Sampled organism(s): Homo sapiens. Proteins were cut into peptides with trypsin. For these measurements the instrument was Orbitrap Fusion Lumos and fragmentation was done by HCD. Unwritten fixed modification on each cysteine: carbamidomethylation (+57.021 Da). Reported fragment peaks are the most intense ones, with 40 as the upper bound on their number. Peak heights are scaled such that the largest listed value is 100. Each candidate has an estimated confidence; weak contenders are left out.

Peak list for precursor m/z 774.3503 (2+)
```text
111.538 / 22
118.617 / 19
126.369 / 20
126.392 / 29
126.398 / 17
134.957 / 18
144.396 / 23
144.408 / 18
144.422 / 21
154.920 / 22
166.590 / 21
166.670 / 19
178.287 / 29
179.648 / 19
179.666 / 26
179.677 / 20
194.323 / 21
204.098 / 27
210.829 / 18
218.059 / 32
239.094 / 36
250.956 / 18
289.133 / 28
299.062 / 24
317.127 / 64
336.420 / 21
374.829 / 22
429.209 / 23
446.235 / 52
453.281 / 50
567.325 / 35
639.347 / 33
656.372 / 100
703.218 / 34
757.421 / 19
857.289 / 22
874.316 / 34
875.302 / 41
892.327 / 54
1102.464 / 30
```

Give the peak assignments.
y2 +NA (204.098) | y3 +K[GG] (446.235) | y5 +PI (656.372) | y6 +T (757.421) | b2 +CG (218.059) | b3 +V (317.127) | b8 (892.327) | b10 +PI (1102.464) | y3-NH3 (429.209) | y5-NH3 (639.347) | b6-NH3 (703.218) | b8-H2O (874.316) | b8-NH3 (875.302) | a3 (289.133) | internal PIK[GG] (453.281) | internal PIK[GG]N (567.325)

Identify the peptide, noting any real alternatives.
CGVCNEATPIK[GG]NA
Confidence in the match: 0.99

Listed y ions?
y2, y3, y5 and y6.

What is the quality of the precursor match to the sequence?
m/z calculated: 774.3507. Resulting error: -0.5 ppm.